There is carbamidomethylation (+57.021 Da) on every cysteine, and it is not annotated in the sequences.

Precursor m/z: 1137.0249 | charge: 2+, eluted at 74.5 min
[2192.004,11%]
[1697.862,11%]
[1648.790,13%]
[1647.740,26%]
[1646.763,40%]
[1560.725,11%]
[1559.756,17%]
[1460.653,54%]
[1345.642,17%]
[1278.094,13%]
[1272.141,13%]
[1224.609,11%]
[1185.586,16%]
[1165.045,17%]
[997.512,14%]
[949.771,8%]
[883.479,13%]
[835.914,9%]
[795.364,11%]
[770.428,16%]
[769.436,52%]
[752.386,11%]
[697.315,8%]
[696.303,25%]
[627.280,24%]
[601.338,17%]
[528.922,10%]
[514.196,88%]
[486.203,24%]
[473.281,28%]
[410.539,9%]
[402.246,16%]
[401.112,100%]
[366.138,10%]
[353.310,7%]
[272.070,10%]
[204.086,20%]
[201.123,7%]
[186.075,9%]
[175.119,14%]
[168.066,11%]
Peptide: CQ[Ammonia-loss]EILSVDCSTNNPAQANLR [75%]; another sequence or form [25%]
Observed mass: 2272.035 Da
Fragment ions:
[2192.004,11%] (none)
[1697.862,11%] (none)
[1648.790,13%] (none)
[1647.740,26%] (none)
[1646.763,40%] (y15)
[1560.725,11%] (none)
[1559.756,17%] (none)
[1460.653,54%] (y13)
[1345.642,17%] (y12)
[1278.094,13%] (none)
[1272.141,13%] (none)
[1224.609,11%] (none)
[1185.586,16%] (y11)
[1165.045,17%] (none)
[997.512,14%] (y9)
[949.771,8%] (none)
[883.479,13%] (y8)
[835.914,9%] (none)
[795.364,11%] (b7-H2O)
[770.428,16%] (none)
[769.436,52%] (y7)
[752.386,11%] (none)
[697.315,8%] (none)
[696.303,25%] (b6-H2O)
[627.280,24%] (b5)
[601.338,17%] (y5)
[528.922,10%] (none)
[514.196,88%] (b4)
[486.203,24%] (a4)
[473.281,28%] (y4)
[410.539,9%] (none)
[402.246,16%] (y3)
[401.112,100%] (b3)
[366.138,10%] (none)
[353.310,7%] (none)
[272.070,10%] (b2)
[204.086,20%] (none)
[201.123,7%] (int. LS)
[186.075,9%] (none)
[175.119,14%] (y1)
[168.066,11%] (none)

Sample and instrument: Organism: Mus musculus. The sample: material: brain tryptic digest; dose: 100 ng peptide injected. The peptides result from digestion with trypsin. Acquisition details: instrument Q Exactive, fragmentation HCD.